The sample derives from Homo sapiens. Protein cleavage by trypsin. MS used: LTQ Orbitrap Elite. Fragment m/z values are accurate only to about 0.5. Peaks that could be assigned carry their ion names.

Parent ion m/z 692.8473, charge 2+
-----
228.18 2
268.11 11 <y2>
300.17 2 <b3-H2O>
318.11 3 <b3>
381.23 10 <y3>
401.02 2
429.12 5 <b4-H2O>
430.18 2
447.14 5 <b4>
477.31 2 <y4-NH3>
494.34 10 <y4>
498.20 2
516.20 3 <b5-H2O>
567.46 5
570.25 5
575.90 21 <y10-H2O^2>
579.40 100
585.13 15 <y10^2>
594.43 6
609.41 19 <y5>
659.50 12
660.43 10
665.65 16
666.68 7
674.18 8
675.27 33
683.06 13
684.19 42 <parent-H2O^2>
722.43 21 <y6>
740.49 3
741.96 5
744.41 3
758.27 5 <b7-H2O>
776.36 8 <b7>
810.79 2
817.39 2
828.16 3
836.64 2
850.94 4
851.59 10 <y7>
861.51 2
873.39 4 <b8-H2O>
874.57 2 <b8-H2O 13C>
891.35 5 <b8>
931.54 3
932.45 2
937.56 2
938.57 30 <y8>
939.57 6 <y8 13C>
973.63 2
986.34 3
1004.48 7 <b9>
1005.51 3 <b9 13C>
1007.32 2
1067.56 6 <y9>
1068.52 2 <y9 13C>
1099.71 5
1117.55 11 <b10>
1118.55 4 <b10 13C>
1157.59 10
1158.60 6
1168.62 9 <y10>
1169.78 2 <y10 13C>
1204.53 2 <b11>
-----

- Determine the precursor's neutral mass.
  1383.680 Da, found by subtracting 1.00728 from the m/z and multiplying the difference by 2.

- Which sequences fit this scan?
  1) TDTESELDLISR(+6.02) | 99%

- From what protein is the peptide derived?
  C-1-tetrahydrofolate synthase, cytoplasmic (MTHFD1, P11586), residues 761 to 772.

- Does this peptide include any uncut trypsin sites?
  No missed sites.

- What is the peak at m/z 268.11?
  The peak at m/z 268.11 belongs to y2, i.e. the last 2 residues (SR), charge 1+.

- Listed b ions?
  b3, b4, b7, b8, b9, b10 and b11.